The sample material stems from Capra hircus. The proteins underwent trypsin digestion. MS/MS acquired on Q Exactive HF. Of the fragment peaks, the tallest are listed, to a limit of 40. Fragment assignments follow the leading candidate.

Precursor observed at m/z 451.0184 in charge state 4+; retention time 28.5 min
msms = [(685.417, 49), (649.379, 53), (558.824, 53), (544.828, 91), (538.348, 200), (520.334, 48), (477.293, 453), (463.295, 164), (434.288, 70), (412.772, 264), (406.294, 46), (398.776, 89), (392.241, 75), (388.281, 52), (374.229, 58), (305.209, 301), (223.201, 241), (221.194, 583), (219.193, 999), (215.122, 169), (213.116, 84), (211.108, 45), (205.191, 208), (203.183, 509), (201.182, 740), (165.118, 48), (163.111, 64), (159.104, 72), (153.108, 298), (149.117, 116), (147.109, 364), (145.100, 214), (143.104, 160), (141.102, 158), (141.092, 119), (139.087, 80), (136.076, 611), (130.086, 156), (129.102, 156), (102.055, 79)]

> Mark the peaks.
y2 +SK(itraq8)	538.348
y3 +F	685.417
b1 +(itraq8)-S	392.241
b2(2+) +K(itraq8)	412.772
b3(2+) +E	477.293
b4(2+) +Y	558.824
y1-NH3	434.288
y2-H2O	520.334
Imm-E	102.055
Imm-Y	136.076
intact tag	305.209

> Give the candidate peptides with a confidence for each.
(itraq8)-SK(itraq8)EYFSK(itraq8)
Match confidence: near certain
Close rivals: n/a

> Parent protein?
Peroxiredoxin-1 (A0A8C2RV53), residues 191 to 197 (not unique: other genes encoding it, 9).